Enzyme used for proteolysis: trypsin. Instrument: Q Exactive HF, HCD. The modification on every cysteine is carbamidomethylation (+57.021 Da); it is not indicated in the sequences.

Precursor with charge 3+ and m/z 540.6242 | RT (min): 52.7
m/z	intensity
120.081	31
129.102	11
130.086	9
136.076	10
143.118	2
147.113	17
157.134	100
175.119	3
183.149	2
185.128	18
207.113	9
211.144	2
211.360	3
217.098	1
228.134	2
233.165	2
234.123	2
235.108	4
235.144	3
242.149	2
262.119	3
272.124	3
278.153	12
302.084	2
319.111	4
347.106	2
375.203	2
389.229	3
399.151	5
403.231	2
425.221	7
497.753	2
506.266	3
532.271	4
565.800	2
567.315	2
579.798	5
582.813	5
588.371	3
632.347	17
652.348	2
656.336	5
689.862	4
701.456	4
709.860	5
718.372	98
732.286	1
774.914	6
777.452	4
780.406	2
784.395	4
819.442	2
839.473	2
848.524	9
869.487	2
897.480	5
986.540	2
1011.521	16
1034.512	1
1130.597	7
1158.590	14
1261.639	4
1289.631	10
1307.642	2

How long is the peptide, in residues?
14 residues.

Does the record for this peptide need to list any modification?
No reportable modification.

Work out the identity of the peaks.
y1 +K 147.113
y2 +M 278.153
y3 +F 425.221
y5 +LN 652.348
y6 +Q 780.406
y9²⁺ +LRD 582.813
y10²⁺ +V 632.347
y11²⁺ +D 689.862
y12²⁺ +G 718.372
y13²⁺ +I 774.914
b2 +AI 185.128
b3 +G 242.149
y1-H2O 129.102
y1-NH3 130.086
y8-NH3 1034.512
y12-NH3²⁺ 709.860
a2 157.134
internal LN 228.134
internal NF-CO 234.123
internal NF 262.119
internal GDV 272.124
internal LNF 375.203
imm F 120.081

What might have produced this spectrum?
AIGDVLRDQLNFMK
Certainty: 99%

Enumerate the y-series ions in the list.
y1, y2, y3, y5, y6, y9, y10, y11, y12 and y13.

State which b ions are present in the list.
b2 and b3.

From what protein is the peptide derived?
DUF934 domain-containing protein (H16_A2998, Q0K7E7), residues 125 to 138.

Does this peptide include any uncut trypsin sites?
The peptide has 1, after R7.